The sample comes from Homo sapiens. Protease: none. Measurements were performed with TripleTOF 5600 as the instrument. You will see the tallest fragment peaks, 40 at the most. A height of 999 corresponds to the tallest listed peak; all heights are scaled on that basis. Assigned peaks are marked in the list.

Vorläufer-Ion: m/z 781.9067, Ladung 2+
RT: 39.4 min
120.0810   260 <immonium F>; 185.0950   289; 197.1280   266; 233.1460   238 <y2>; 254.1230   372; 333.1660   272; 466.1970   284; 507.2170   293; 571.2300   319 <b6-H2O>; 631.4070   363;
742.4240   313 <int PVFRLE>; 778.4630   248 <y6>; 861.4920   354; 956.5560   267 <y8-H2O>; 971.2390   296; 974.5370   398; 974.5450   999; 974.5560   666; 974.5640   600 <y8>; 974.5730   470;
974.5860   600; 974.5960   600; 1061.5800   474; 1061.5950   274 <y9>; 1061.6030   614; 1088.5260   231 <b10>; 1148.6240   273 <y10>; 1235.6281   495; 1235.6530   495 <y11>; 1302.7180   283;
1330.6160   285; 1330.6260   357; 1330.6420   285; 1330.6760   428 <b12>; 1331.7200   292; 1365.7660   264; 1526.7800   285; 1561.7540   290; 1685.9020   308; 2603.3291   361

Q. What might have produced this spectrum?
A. [+42.0106]-TSPSSSPVFRLETL
Confidence: 99%
Competing matches: none found

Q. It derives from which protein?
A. Transient receptor potential cation channel subfamily V member 2 (TRPV2, Q9Y5S1), residues 2 to 15.